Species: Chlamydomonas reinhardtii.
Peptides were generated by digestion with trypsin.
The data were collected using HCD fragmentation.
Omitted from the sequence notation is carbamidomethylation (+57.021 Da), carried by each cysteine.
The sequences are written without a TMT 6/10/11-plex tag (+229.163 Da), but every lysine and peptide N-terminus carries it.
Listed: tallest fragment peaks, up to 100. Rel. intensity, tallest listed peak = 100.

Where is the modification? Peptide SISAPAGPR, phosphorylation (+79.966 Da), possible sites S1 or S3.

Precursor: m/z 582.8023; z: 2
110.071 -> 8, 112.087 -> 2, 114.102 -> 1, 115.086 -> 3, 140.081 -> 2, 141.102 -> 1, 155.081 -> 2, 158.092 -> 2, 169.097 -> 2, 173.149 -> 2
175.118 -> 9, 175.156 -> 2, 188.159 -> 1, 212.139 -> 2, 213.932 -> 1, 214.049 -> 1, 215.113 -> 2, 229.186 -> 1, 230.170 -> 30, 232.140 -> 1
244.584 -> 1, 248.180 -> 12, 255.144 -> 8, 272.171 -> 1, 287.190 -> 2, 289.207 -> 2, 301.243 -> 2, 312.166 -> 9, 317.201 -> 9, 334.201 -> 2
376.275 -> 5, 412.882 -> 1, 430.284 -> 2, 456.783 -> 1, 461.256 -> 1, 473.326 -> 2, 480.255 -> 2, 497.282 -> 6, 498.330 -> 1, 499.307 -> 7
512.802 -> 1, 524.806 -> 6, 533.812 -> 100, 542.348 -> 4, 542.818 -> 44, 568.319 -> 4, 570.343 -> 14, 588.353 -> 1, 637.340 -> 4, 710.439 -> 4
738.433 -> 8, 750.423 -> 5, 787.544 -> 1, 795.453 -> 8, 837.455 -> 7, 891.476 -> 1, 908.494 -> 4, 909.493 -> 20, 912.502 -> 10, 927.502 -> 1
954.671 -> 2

Modified at S3: SIS(+79.97)APAGPR. S3 accounts for b_1 at 317.201 and b_2 at 430.284, which S1 cannot do.

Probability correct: 99%
Peak annotations:
175.118	y_1
272.171	y_2
497.282	y_5
568.319	y_6
317.201	b_1
430.284	b_2
158.092	y_1-NH3
255.144	y_2-NH3
312.166	y_3-NH3
480.255	y_5-NH3
637.340	y_7-H3PO4
750.423	y_8-H3PO4
499.307	b_3-H3PO4
570.343	b_4-H3PO4
738.433	b_6-H3PO4
795.453	b_7-H3PO4
289.207	a_1
533.812	prec-H3PO4++
141.102	internal-AP-CO
155.081	internal-GP
169.097	internal-AP
112.087	immonium R-NH3
230.170	cleaved tag